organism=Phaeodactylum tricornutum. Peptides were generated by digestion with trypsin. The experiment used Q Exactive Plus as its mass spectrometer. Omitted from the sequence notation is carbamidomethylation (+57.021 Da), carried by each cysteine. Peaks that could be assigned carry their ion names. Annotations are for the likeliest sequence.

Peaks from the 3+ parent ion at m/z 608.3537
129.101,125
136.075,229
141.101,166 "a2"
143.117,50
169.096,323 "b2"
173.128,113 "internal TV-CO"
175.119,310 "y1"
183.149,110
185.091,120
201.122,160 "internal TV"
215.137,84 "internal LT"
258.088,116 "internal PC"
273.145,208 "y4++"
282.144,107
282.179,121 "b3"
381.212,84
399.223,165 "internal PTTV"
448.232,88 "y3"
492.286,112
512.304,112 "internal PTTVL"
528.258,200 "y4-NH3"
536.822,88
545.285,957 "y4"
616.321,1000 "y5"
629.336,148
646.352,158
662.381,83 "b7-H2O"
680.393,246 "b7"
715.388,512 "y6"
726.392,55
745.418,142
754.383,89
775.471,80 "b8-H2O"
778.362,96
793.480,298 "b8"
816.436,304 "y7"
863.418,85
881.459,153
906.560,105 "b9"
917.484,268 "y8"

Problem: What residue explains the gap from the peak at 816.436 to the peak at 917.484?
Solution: A gap of 101.048 fits threonine (T), residue mass 101.048.

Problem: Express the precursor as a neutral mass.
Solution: 1822.039 Da; that is (m/z − 1.00728) times 3.

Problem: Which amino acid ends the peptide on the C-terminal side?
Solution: That is arginine (R).

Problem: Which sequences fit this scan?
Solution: APLPTTVLLTTVAPCLR
How sure: 99%

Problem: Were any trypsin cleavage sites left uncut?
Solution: No site was missed.

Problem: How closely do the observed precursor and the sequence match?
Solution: The theoretical m/z is 608.3535, which gives an error of +0.3 ppm.

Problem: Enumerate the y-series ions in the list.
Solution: y1, y3, y4, y5, y6, y7 and y8.